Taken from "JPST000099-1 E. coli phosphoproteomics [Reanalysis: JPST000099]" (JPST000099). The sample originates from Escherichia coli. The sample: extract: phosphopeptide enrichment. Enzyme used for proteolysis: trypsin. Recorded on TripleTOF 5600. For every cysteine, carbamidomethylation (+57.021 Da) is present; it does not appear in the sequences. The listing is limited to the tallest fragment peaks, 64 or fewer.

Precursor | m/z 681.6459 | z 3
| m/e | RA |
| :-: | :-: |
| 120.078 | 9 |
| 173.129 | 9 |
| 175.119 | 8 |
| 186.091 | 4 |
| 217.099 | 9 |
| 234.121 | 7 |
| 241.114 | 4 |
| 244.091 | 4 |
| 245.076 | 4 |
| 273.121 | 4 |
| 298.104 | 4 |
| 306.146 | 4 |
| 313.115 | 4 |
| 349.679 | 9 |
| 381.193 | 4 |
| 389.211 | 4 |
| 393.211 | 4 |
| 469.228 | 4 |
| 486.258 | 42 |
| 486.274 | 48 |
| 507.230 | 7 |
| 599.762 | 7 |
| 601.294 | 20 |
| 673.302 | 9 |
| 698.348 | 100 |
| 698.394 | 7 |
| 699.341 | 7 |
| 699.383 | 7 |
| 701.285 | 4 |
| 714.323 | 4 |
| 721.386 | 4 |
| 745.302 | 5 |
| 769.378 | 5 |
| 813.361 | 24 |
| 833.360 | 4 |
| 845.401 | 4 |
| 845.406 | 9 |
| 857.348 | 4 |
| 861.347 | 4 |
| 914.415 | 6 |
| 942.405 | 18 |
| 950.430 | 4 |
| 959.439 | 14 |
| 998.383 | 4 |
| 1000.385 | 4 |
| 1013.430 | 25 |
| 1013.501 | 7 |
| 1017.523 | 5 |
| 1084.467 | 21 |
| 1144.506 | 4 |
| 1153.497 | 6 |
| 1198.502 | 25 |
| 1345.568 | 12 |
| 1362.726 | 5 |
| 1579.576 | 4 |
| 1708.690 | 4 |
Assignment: TVTHMQDEAANFPDPVDR
How sure: near certain
Modified residues: none
Calculated mass: 2041.9164 Da
Bond coverage: 10 of 17
Protein match: RNA polymerase-binding transcription factor DksA (dksA, P0ABS3)
Protein's organism: Escherichia coli
Observed mass: 2041.916 Da
Identified fragments:
a2	173.129
y1	175.119
QD internal	244.091
DE internal	245.076
y2-NH3	273.121
y6^2+	349.679
y3	389.211
y4	486.274
b9^2+	507.230
b11^2+	599.762
y5	601.294
b12^2+	673.302
y6	698.348
b7	813.361
y7	845.406
b8	942.405
b9	1013.430
b10	1084.467
b11	1198.502
b12	1345.568